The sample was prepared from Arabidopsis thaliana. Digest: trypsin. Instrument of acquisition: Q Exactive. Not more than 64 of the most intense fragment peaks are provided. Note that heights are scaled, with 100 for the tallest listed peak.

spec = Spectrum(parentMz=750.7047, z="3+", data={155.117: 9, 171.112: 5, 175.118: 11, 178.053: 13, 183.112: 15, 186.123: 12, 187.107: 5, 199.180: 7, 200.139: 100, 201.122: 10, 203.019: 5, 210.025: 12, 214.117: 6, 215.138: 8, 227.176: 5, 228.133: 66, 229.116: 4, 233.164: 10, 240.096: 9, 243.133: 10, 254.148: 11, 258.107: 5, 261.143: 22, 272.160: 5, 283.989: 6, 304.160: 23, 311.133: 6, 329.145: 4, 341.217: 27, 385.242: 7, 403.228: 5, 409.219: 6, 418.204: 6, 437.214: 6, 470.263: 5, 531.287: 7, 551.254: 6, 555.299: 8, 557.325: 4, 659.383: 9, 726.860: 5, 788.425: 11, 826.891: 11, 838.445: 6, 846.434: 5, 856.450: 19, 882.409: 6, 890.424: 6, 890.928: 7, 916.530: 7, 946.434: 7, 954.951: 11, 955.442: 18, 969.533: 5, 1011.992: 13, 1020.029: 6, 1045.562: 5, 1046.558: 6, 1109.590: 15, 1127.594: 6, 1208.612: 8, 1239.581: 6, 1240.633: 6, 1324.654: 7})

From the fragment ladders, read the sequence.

Converting the precursor at m/z 750.7047 (3+) to neutral mass gives 2249.092 Da.

Reading the y ions from the C-terminus, with water plus a proton (19.018) as the start:
y1 175.118: +156.100 = R
y2 304.160: +129.042 = E
y3 418.204: +114.044 = N
y4 531.287: +113.083 = L/I
y5 659.383: +128.096 = K
y6 788.425: +129.042 = E
y7 916.530: +128.105 = K
y8 1045.562: +129.032 = E
y9 1208.612: +163.050 = Y
How far from the last y ion to MH+? 1041.49 = a gap that this step does not resolve

We read the b series from the N-terminus, starting from a proton (1.007):
b2 228.133: +227.126 = possibly A + R, or L/I + N, or Q + V
b3 341.217: +113.084 = L/I
b4 470.263: +129.046 = E

Given the precursor mass, the b ion at 470.263 and the y ion at 1208.612 break bonds that are 572.23 apart: a gap that this step does not resolve

Sequence with mass gaps: (227.126 Da)LE(572.23 Da)YEKEKLNER. Each L may be isoleucine.

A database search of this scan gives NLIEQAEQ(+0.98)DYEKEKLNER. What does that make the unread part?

The gap of 227.126 is NL, calculated 227.127.
The gap of 572.23 is QAEQ(+0.98)D, calculated 572.208.
Whole peptide: calculated 2249.081 Da, measured 2249.092.

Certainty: probable
Fragment assignments: 200.139 (a2), 228.133 (b2), 341.217 (b3), 304.160 (y2), 955.442 (y15^2+), 1011.992 (y16^2+), 826.891 (y13^2+), 175.118 (y1), 788.425 (y6), 243.133 (internal IE), 659.383 (y5), 240.096 (internal EQ-H2O), 215.138 (internal IE-CO), 1208.612 (y9), 916.530 (y7), 531.287 (y4), 946.434 (y15-H2O^2+), 890.928 (y14^2+), 199.180 (internal LI-CO), 418.204 (y3), 882.409 (y14-NH3^2+), 1046.558 (y8 isotope), 311.133 (internal EQA-H2O), 1045.562 (y8), 258.107 (internal EQ), 470.263 (b4), 726.860 (y11^2+), 227.176 (internal LI), 329.145 (internal EQA)